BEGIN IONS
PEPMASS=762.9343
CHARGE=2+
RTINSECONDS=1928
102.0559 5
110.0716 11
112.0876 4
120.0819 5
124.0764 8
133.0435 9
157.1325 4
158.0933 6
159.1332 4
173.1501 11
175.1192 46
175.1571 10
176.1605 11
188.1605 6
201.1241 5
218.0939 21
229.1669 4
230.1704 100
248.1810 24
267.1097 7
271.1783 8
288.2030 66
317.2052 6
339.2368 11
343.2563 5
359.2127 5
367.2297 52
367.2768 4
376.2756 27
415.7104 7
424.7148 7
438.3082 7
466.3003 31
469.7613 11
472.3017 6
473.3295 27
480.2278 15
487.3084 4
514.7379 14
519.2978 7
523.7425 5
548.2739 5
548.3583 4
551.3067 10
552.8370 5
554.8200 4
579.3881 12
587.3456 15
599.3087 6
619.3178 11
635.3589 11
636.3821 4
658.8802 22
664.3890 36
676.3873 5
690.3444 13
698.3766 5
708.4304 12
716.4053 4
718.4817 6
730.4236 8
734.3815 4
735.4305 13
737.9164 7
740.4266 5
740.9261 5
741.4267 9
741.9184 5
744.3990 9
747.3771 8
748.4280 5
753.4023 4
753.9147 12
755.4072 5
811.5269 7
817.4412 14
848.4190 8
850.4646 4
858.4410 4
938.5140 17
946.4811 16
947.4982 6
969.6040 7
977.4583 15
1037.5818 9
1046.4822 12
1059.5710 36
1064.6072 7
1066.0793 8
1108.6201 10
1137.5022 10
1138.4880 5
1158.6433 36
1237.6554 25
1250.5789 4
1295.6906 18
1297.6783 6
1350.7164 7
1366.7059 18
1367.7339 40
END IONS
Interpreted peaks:
175.1192: y1 +R
288.2030: y2 +L
587.3456: y5 +VAE
716.4053: y6 +E
817.4412: y7 +T
946.4811: y8 +E
1059.5710: y9 +L
1158.6433: y10 +V
367.2297: b1 +[+229.1629]-H
466.3003: b2 +V
579.3881: b3 +L
708.4304: b4 +E
938.5140: b6 +TE
469.7613: b6^2+
1037.5818: b7 +V
519.2978: b7^2+
1108.6201: b8 +A
554.8200: b8^2+
1237.6554: b9 +E
158.0933: y1-NH3
271.1783: y2-NH3
698.3766: y6-H2O
339.2368: a1
438.3082: a2
753.9147: precursor-H2O^2+
102.0559: immonium E
110.0716: immonium H
112.0876: immonium R-NH3
230.1704: tag ion
Peptide: [+229.1629]-HVLETEVAELR
P(correct): 99%
Modified residues: a TMT 6/10/11-plex tag on the N-terminus
Calculated mass: 1523.8510 Da
Neutral mass: 1523.854 Da

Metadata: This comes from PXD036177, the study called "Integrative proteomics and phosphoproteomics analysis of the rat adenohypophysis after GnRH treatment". Species: Rattus norvegicus. The sample: material: adenohypophysis; multiplexed conditions: negative control and GnRH (gonadorelin) treated. Enzyme: trypsin. The instrument in this experiment was Q Exactive HF; ions were fragmented by HCD.